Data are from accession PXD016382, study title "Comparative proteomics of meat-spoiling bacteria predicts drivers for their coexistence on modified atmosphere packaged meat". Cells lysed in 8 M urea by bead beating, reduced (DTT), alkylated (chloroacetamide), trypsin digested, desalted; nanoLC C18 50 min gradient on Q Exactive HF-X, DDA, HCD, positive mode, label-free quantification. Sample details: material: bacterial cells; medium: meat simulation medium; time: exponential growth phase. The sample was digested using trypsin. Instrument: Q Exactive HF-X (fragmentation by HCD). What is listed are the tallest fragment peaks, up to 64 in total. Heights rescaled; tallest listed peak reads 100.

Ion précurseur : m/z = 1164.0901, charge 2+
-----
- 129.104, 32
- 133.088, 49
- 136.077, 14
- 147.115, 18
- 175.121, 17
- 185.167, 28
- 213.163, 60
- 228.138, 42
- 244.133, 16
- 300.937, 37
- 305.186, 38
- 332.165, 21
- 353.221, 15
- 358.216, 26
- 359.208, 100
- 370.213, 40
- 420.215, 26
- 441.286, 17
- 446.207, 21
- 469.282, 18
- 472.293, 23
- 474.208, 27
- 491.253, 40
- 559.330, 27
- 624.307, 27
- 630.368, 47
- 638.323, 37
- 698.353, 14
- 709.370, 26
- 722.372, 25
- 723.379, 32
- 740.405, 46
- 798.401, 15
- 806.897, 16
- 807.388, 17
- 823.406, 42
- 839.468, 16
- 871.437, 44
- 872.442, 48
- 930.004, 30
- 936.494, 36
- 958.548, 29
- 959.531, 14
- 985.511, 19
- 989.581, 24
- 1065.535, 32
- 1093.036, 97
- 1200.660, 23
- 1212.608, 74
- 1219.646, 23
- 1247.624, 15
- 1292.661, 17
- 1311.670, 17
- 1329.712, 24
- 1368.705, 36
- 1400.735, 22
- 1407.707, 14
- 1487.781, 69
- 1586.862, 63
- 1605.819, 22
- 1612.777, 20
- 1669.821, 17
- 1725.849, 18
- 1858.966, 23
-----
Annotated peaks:
- 147.115: y1 +K
- 305.186: y3 +GT
- 420.215: y4 +D
- 491.253: y5 +A
- 638.323: y6 +F
- 823.406: y8 +NA
- 936.494: y9 +L
- 1065.535: y10 +E
- 1212.608: y11 +F
- 1311.670: y12 +V
- 1368.705: y13 +G
- 1612.777: y15 +PM[Oxidation]
- 806.897: y15(2+)
- 1669.821: y16 +G
- 213.163: b2 +LV
- 129.104: y1-H2O
- 1605.819: y16-CH4SO
- 185.167: a2
- 446.207: internal IW[Dioxidation]N
Top candidate: LVIW[Dioxidation]NGPM[Oxidation]GVFELNAFADGTK
ID confidence: 0.85
Theoretical neutral mass: 2326.1304 Da
Precursor error: +15.2 ppm
Explained intensity: 31%
Backbone bonds with an ion: 14 of 20
Order not fixed by the main ion series: L1-V2, I3-N5, P7-M8, N14-A15, G19-T20